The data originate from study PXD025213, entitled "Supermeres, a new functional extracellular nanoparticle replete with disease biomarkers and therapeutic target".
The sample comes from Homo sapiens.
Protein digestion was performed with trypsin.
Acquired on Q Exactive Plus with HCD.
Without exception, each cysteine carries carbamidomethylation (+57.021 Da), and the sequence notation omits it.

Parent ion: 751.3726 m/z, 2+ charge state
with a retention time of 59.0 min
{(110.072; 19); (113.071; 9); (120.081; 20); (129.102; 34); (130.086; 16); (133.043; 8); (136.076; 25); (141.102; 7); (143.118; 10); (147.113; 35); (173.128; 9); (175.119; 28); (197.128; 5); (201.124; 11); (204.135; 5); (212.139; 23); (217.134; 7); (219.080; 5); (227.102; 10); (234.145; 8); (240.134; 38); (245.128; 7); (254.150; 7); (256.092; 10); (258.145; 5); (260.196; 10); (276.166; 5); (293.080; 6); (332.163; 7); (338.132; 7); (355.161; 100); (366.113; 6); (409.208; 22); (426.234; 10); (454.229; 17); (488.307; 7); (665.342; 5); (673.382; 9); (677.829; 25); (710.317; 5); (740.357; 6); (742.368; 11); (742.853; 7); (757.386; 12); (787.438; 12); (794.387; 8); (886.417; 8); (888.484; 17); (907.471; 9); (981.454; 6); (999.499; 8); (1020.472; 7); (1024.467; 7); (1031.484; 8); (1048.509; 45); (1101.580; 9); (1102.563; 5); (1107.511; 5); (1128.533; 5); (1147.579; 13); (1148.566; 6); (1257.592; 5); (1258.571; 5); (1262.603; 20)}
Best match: FPEELEHVESASK
Confidence: 90%
Lower-ranked matches: none found
Modified residues: none
Calculated monoisotopic mass: 1500.7096 Da
Mass error: +14.0 ppm
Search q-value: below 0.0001
Protein match: Protein diaphanous homolog 2 (DIAPH2, O60879)
Species: Homo sapiens
Peak identities:
m/z 147.113: y1
m/z 234.145: y2
m/z 757.386: y7
m/z 886.417: y8
m/z 999.499: y9
m/z 1128.533: y10
m/z 1257.592: y11
m/z 677.829: y12²⁺
m/z 245.128: b2
m/z 981.454: b8
m/z 129.102: y1-H2O
m/z 130.086: y1-NH3
m/z 740.357: y7-NH3
m/z 217.134: a2
m/z 742.368: p-H2O²⁺
m/z 742.853: p-NH3²⁺
m/z 110.072: immonium H
m/z 120.081: immonium F